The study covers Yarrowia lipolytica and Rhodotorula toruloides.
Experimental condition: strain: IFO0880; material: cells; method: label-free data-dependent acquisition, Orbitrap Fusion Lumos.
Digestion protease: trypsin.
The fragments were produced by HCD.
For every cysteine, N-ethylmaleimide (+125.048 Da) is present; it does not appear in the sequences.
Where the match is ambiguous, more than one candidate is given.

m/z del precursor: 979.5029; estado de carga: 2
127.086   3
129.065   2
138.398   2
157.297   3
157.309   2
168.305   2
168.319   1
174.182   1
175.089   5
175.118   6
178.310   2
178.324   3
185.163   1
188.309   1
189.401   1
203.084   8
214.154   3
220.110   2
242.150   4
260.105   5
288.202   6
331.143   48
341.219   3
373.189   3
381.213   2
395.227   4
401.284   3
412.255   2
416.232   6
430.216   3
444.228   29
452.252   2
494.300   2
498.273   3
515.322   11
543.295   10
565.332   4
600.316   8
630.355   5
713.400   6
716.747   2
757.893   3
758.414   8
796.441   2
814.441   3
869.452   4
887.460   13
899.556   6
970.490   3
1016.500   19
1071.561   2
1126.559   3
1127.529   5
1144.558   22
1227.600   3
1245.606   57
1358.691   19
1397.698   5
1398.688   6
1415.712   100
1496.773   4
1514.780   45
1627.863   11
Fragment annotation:
1415.712  y12
1245.606  y10
331.143  b3
1514.780  y13
444.228  b4
1144.558  y9
1016.500  y8
1358.691  y11
887.460  y7
1627.863  y14
543.295  b5
758.414  y6
203.084  b2
600.316  b6
1398.688  y12-17
713.400  b7
175.118  y1
416.232  a4
288.202  y2
175.089  a2
260.105  int(MQ)
1397.698  y12-18
1127.529  y9-17
630.355  y5
242.150  int(QI)
869.452  y7-18
1496.773  y13-18
214.154  int(QI-28)
1227.600  y10-18
814.441  b8
341.219  int(QIV)
757.893  y13^2+
970.490  prec-18^2+
401.284  y3
373.189  int(MQI)
796.441  b8-18
Matches: {"AMQIVGLTQEEQDNILR": "99%"}
Precursor error: -1.3 ppm; Intensity explained: 87%; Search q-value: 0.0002